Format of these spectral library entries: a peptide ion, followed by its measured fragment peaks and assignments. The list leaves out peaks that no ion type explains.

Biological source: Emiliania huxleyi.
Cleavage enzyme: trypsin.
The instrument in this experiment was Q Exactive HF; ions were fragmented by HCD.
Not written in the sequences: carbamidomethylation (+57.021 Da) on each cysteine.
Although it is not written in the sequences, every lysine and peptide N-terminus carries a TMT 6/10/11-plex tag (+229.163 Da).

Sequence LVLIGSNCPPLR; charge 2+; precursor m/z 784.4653
```text
(133.0432,2) (C(cam) immonium)
(158.0926,3) (y1-NH3)
(175.1192,13) (y1)
(183.1495,7) (internal-PL-CO)
(211.1444,5) (internal-PL)
(230.1705,100) (cleaved tag)
(308.1974,3) (internal-PPL)
(315.2596,23) (a1)
(343.2545,42) (b1)
(368.2294,3) (y3-NH3)
(414.3282,7) (a2)
(442.3231,31) (b2)
(465.2826,10) (y4-NH3)
(482.3090,10) (y4)
(527.4126,3) (a3)
(555.4072,22) (b3)
(642.3405,2) (y5)
(668.4908,5) (b4)
(725.5140,2) (b5)
(812.5442,1) (b6)
(900.4360,10) (y8)
(926.5867,2) (b7)
(1013.5197,6) (y9)
(1126.6024,4) (y10)
(1225.6724,4) (y11)
```
Conf.: 99%

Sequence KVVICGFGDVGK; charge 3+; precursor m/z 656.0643
```text
(120.0811,30) (F immonium)
(230.1704,100) (cleaved tag)
(294.2179,28) (b1(2+))
(343.7520,48) (b2(2+))
(376.2759,64) (y1)
(393.2861,44) (b3(2+))
(433.2971,36) (y2)
(449.8285,15) (b4(2+))
(529.8437,9) (b5(2+))
(532.3651,24) (y3)
(558.3544,12) (b6(2+))
(587.4284,13) (b1)
(686.4960,6) (b2)
(704.4141,8) (y5)
(785.5651,6) (b3)
```
Conf.: 99%

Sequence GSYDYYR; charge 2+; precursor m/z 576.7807
```text
(112.0873,9) (R-NH3 immonium)
(136.0759,100) (Y immonium)
(157.1085,4) (y1-H2O)
(158.0926,29) (y1-NH3)
(175.1192,80) (y1)
(223.1082,3) (internal-SY-CO)
(230.1705,56) (cleaved tag)
(251.1029,5) (internal-SY)
(259.1971,3) (a1)
(279.0979,4) (internal-YD)
(287.1920,8) (b1)
(299.1393,21) (internal-YY-CO)
(321.1561,13) (y2-NH3)
(327.1340,3) (internal-YY)
(338.1823,6) (y2)
(346.2292,7) (a2)
(366.1297,5) (internal-SYD)
(374.2240,16) (b2)
(484.2197,5) (y3-NH3)
(501.2460,48) (y3)
(509.2926,10) (a3)
(537.2874,11) (b3)
(652.3143,82) (b4)
(787.3831,4) (a5)
(815.3774,9) (b5)
```
Conf.: 99%

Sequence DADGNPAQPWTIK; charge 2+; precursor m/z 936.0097
```text
(101.0712,2) (Q immonium)
(141.1022,4) (internal-PA-CO)
(159.0918,3) (W immonium)
(169.0972,7) (internal-PA)
(230.1704,100) (cleaved tag)
(256.1440,2) (internal-PW-CO)
(284.1396,9) (internal-PW)
(297.1557,11) (internal-PAQ)
(345.1973,51) (b1)
(359.2507,2) (y1-NH3)
(367.1770,9) (internal-PWT-H2O)
(376.2759,74) (y1)
(385.1873,8) (internal-PWT)
(388.2395,15) (a2)
(416.2344,21) (b2)
(489.3597,28) (y2)
(513.2511,7) (b3-H2O)
(531.2615,66) (b3)
(588.2834,18) (b4)
(590.4073,25) (y3)
(674.3311,15) (a5)
(702.3256,51) (b5)
(776.4858,7) (y4)
(799.3780,9) (b6)
(870.4135,15) (b7)
(873.5396,44) (y5)
(970.4771,3) (a8)
(984.5701,4) (y6-NH3)
(998.4739,20) (b8)
(1169.6849,3) (y8)
```
Conf.: 99%

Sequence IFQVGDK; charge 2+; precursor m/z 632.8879
```text
(120.0811,8) (F immonium)
(230.1704,100) (cleaved tag)
(315.2596,19) (a1)
(343.2545,22) (b1)
(376.2759,35) (y1)
(462.3282,2) (a2)
(490.3230,7) (b2)
(491.3027,2) (y2)
(530.3141,2) (y3-H2O)
(548.3245,7) (y3)
(590.3870,2) (a3)
(618.3816,9) (b3)
(647.3929,4) (y4)
(717.4500,1) (b4)
(889.4988,2) (b6)
(922.5208,4) (y6)
```
Conf.: 99%

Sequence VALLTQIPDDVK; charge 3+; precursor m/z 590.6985
```text
(101.0715,8) (Q immonium)
(230.1705,97) (cleaved tag)
(301.2441,6) (a1)
(328.1143,14) (internal-PDD)
(329.2389,20) (b1)
(376.2761,100) (y1)
(400.2760,33) (b2)
(401.7296,9) (y5(2+))
(475.3447,46) (y2)
(513.3604,57) (b3)
(626.4445,29) (b4)
(705.4003,11) (y4)
(709.4813,11) (b5-H2O)
(802.4520,10) (y5)
(837.5395,5) (b6-H2O)
(855.5525,6) (b6)
```
Conf.: 99%